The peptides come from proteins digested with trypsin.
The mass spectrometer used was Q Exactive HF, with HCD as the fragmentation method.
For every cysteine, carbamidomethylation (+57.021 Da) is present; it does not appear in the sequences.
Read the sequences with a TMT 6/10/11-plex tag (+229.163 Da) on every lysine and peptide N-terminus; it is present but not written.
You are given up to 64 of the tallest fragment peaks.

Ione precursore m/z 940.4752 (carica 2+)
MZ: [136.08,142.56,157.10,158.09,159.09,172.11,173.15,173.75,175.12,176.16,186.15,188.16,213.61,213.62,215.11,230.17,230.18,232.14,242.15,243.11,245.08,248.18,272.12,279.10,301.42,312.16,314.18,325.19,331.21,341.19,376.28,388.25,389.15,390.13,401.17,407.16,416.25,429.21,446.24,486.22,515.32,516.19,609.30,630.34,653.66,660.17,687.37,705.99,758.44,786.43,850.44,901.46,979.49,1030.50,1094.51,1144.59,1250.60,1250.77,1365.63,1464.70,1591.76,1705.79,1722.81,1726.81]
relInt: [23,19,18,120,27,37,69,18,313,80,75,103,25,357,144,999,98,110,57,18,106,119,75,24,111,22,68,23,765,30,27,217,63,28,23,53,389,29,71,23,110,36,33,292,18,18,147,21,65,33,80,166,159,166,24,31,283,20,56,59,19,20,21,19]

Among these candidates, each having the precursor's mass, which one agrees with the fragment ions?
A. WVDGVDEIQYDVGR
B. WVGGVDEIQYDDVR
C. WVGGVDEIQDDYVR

(A)

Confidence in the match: 99%
Assignments: y1 at 175.12; y2 at 232.14; y3 at 331.21; y4 at 446.24; y5 at 609.30; y7 at 850.44; y8 at 979.49; y9 at 1094.51; y11 at 1250.60; y12 at 1365.63; y13 at 1464.70; b1 at 416.25; b2 at 515.32; b3 at 630.34; b4 at 687.37; b5 at 786.43; b6 at 901.46; b7 at 1030.50; y1-NH3 at 158.09; y2-NH3 at 215.11; y3-NH3 at 314.18; y4-NH3 at 429.21; a1 at 388.25; a5 at 758.44; internal-GV at 157.10; internal-IQ at 242.15; internal-DE at 245.08; internal-VDG at 272.12; internal-YD at 279.10; internal-GVDE at 401.17; internal-QYD at 407.16; internal-DEIQ at 486.22; imm Y at 136.08; imm W at 159.09; intact tag at 230.17